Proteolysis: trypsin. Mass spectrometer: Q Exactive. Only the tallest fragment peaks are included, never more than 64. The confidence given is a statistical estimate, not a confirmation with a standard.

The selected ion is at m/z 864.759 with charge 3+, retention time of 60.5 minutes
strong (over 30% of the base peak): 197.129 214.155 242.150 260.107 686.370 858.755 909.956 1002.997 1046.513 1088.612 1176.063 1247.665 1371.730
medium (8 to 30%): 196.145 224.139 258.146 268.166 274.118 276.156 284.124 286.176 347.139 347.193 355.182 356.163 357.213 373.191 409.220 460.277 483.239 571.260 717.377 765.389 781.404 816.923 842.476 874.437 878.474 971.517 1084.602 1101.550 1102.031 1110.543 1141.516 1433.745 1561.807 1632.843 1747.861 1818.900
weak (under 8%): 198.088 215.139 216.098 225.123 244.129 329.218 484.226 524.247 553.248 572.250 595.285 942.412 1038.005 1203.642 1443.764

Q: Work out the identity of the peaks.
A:
214.155  a2
1046.513  y17^2+
909.956  y15^2+
242.150  b2
858.755  precursor-H2O^3+
686.370  y6
1176.063  y19^2+
1247.665  y10
1002.997  y16^2+
260.107  int. MQ
1433.745  y11
874.437  y14^2+
1084.602  y9
1102.031  y18-NH3^2+
816.923  y13^2+
224.139  b2-H2O
373.191  b3
356.163  b3-NH3
842.476  y7
971.517  y8
347.193  y3
1110.543  y18^2+
276.156  y2
347.139  int. MQS
717.377  y11^2+
1561.807  y12
460.277  y4
258.146  y2-H2O
571.260  b5-NH3
1747.861  y14
1632.843  y13
483.239  b4-H2O
274.118  int. SW
1141.516  b10-H2O
355.182  b3-H2O
1818.900  y15
781.404  y12^2+
216.098  int. QS
1038.005  y17-NH3^2+
198.088  int. QS-H2O
484.226  b4-NH3
942.412  b8-H2O
225.123  b2-NH3

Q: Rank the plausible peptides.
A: {"QIMQSWADAQWYLERPELAEK": "confident, 99%"}
Probable co-eluting peptide: ITAAPADPILGLADSFR, 2+, precursor 864.47. Ions: b2 215.139, b3 286.176, b4 357.213, y3 409.220, y4 524.247, y5 595.285, y7 765.389, y8 878.474, y10 1088.612, y11 1203.642, y13 1371.730